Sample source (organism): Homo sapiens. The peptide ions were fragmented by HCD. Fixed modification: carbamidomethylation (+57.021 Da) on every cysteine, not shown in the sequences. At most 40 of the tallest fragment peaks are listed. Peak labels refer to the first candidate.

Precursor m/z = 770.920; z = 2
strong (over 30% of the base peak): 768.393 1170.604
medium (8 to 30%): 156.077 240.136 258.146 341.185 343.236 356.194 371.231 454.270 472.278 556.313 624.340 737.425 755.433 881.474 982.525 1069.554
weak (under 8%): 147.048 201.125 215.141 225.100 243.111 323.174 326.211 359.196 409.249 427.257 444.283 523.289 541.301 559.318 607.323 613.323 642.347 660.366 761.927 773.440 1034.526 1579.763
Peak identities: {"y1 +H": 156.077, "y2 +S": 243.111, "y3 +L": 356.194, "y5 +TV": 556.313, "y7 +PD": 768.393, "y8 +L": 881.474, "y9 +T": 982.525, "y10 +S": 1069.554, "y11 +T": 1170.604, "y12 2+ +L": 642.347, "b2 +LS": 201.125, "b3 +G": 258.146, "b4 +L": 371.231, "b5 +T": 472.278, "b6 +S": 559.318, "b7 +T": 660.366, "b8 +L": 773.440, "y2-H2O": 225.100, "b3-H2O": 240.136, "b5-H2O": 454.270, "b6-H2O": 541.301, "b8-H2O": 755.433, "a4": 343.236, "a5": 444.283, "LT internal": 215.141, "SGLT internal": 359.196, "PDTVLS internal": 613.323}
Top candidate: LSGLTSTLPDTVLSH [99%]
Mods: none; Formula: C67H113N17O24; Bond coverage: 11 of 14